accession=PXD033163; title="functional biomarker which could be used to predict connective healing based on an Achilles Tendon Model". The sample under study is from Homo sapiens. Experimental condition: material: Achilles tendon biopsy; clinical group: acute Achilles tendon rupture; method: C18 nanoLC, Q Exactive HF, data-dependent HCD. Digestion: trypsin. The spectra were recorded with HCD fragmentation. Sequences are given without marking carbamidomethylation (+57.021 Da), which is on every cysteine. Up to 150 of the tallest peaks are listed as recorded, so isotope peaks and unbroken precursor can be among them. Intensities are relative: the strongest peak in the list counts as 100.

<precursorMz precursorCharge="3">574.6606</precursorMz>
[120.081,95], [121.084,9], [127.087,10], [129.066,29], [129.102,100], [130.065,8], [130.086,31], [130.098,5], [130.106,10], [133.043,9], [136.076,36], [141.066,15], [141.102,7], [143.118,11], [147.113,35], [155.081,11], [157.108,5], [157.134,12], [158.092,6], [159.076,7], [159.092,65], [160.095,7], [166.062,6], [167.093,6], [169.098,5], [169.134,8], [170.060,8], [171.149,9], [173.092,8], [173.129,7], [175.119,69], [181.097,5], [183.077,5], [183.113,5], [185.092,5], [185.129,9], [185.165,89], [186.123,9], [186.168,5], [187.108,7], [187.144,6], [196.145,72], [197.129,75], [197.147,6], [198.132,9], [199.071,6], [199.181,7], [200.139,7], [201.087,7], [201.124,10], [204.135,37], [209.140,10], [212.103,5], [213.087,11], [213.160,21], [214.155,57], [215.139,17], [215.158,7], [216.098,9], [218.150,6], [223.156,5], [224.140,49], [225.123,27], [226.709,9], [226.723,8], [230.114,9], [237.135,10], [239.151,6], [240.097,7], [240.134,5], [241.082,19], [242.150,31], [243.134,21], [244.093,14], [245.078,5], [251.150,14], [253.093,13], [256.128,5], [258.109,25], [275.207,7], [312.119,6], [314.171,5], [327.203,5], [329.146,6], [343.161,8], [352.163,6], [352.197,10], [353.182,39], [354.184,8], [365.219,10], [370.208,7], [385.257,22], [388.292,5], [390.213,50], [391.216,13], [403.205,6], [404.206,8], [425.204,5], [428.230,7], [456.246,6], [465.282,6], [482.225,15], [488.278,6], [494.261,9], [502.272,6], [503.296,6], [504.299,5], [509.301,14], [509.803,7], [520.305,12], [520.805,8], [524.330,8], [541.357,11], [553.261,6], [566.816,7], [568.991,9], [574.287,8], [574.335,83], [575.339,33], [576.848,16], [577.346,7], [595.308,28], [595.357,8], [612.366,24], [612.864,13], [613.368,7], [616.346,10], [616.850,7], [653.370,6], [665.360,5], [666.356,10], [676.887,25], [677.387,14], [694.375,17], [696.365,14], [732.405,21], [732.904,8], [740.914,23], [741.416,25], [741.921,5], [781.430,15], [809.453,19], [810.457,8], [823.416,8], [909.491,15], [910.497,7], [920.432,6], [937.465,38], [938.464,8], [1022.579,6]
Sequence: QLQEALLQQERPIR - very strong
Elemental formula: C74H128N24O23
Monoisotopic mass: 1720.9584 Da
Error: +0.9 ppm
Explained intensity: 27%
Bond coverage: 8 of 13
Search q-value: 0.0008
Source protein: Fibrinogen beta chain (FGB, P02675)
Residues: 111-124
Species: Homo sapiens
Cleavage: one end was not made by the enzyme
Peak labels: 175.119: y1; 385.257: y3; 541.357: y4; 520.305: y8²⁺; 576.848: y9²⁺; 612.366: y10²⁺; 676.887: y11²⁺; 740.914: y12²⁺; 242.150: b2; 370.208: b3; 157.108: y1-H2O; 158.092: y1-NH3; 524.330: y4-NH3; 653.370: y5-NH3; 781.430: y6-NH3; 909.491: y7-NH3; 1022.579: y8-NH3; 732.405: y12-NH3²⁺; 224.140: b2-H2O; 225.123: b2-NH3; 352.197: b3-H2O; 353.182: b3-NH3; 482.225: b4-NH3; 553.261: b5-NH3; 665.360: b6-H2O; 214.155: a2; 314.171: internal EAL; 329.146: internal QEA; 215.158: a2 13C; 354.184: b3-NH3 13C; 520.805: y8²⁺ 13C; 577.346: y9²⁺ 13C; 612.864: y10²⁺ 13C; 613.368: y10²⁺ 13C2; 677.387: y11²⁺ 13C; 732.904: y12-NH3²⁺ 13C; 741.416: y12²⁺ 13C; 741.921: y12²⁺ 13C2; 910.497: y7-NH3 13C